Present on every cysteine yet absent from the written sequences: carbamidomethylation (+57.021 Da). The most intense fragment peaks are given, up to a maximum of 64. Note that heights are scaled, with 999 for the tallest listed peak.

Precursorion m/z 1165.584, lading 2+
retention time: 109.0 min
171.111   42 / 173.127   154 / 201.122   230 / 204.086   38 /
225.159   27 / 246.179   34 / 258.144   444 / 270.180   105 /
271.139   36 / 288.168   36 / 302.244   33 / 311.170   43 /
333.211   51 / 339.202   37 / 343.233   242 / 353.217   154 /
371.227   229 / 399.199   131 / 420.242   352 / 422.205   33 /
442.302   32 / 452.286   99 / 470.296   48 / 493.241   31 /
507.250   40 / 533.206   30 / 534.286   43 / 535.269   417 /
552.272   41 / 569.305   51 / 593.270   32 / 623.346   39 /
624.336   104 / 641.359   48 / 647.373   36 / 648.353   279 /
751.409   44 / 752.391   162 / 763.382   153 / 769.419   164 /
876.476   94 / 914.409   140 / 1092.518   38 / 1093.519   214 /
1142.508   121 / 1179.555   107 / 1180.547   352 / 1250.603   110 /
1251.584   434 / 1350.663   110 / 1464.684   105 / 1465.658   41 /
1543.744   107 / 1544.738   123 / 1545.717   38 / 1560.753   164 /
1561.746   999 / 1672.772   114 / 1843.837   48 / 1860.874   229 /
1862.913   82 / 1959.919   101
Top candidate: TVGIVGNQPNVASGCLDIN(deam)SSVK (near certain)
Formula: C97H164N28O36S
Source protein: Propionyl-CoA carboxylase beta chain, mitochondrial (Pccb, Q99MN9)
Protein positions: 353-375
Measured neutral mass: 2329.153 Da
Residues whose order the peaks leave open: T1-V2, G6-N7, G14-L16, V22-K23
Annotated peaks:
GI internal 171.111
a2 173.127
b2 201.122
y2 246.179
b3 258.144
VGI internal 270.180
VGN internal 271.139
PNV internal 311.170
y3 333.211
a4 343.233
b4-H2O 353.217
b4 371.227
VGNQ internal 399.199
y4 420.242
a5 442.302
b5-H2O 452.286
b5 470.296
y5 535.269
b7-H2O 623.346
b7-NH3 624.336
b7 641.359
y6 648.353
b8-H2O 751.409
b8-NH3 752.391
y7 763.382
b8 769.419
y10 1093.519
y11 1180.547
y12 1251.584
y13 1350.663
y14 1464.684
y15-H2O 1543.744
y15-NH3 1544.738
y15 1561.746
y16-NH3 1672.772
y18-NH3 1843.837
y18 1860.874
y19 1959.919

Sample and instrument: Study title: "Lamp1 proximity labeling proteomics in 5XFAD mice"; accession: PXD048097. The sample was prepared from Mus musculus. The proteins had been digested by trypsin. The instrument in this experiment was Q Exactive; ions were fragmented by HCD.